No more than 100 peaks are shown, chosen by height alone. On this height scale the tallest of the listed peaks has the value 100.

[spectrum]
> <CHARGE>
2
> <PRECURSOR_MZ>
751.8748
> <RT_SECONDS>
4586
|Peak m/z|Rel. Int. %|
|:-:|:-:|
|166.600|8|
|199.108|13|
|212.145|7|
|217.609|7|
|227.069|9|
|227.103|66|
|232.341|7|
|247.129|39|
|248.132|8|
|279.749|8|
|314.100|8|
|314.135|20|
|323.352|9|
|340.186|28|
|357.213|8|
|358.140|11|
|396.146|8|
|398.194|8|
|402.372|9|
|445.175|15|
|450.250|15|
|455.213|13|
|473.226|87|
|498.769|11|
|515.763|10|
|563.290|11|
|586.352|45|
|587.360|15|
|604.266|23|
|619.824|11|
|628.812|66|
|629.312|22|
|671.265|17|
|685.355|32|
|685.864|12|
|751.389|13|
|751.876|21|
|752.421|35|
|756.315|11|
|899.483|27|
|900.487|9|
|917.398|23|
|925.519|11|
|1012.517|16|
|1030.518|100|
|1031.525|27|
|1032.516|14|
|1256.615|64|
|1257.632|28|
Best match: KKDITPTDMPELD
P(correct): 90%
Alternatives: none close
Mods: none; Molecular formula: C64H107N15O24S; Cleavages seen: 5 of 12; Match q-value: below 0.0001; Source protein: Chaperonin GroEL (groEL, O67943); Position in protein: 533-545; Protein's organism: Aquifex aeolicus
Peaks accounted for: 1030.518 is b9 | 473.226 is y4 | 227.103 is int. PE | 628.812 is b11++ | 1256.615 is b11 | 586.352 is b5 | 247.129 is y2 | 685.355 is b12++ | 340.186 is int. PEL | 899.483 is b8 | 1031.525 is b9 isotope | 604.266 is y5 | 917.398 is y8 | 629.312 is b11++ isotope | 751.876 is precursor++ | 314.135 is int. PTD | 1012.517 is b9-H2O | 587.360 is b5 isotope | 450.250 is b8++ | 445.175 is int. PTDM | 455.213 is y4-H2O | 199.108 is int. TP | 358.140 is int. MPE | 515.763 is b9++ | 900.487 is b8 isotope | 357.213 is int. KDI | 248.132 is y2 isotope

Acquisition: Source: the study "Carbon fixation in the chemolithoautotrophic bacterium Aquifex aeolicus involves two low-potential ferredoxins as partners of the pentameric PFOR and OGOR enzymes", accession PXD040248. Taxonomy: Aquifex aeolicus. Conditions of this sample: strain: VF5; material: cells; medium: SME mineral medium with H2/CO2 and thiosulfate; time: late exponential phase; extract: soluble fraction. Enzyme used for proteolysis: trypsin. Run on Q Exactive, fragmented with HCD.